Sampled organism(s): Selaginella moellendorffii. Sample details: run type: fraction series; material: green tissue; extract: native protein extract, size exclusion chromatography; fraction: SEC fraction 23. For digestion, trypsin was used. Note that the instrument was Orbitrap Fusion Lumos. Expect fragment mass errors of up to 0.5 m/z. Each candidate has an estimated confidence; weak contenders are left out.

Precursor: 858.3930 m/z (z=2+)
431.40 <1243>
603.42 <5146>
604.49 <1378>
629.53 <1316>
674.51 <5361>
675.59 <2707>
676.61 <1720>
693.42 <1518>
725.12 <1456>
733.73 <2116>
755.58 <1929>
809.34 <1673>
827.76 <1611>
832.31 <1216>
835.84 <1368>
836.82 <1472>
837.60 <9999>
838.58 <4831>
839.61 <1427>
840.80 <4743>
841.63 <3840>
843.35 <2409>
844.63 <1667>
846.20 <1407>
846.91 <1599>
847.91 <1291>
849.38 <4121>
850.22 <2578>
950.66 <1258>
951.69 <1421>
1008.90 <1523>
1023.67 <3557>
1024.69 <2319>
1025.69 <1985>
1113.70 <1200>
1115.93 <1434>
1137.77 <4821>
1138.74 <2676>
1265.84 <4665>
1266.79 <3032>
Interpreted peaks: 431.40 = y4, 603.42 = y6 +GD, 674.51 = y7 +A, 837.60 = y8 +Y, 1023.67 = y9 +W, 1137.77 = y10 +N, 1265.84 = y11 +Q, 733.73 = y13++ +TV, 693.42 = b6, 1113.70 = b9 +WYA, 849.38 = precursor-H2O++, 604.49 = y6 isotope, 838.58 = y8 isotope, 1024.69 = y9 isotope, 1138.74 = y10 isotope, 1266.79 = y11 isotope
Match: YSTVQNWYAGDAQGR
Certainty: almost certain, 99%
Mods: none
Formula: C75H106N22O25
Matched intensity: 56%
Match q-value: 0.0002
Residues the ladder does not order: Y1-S2, T3-V4, G10-D11, A12-R15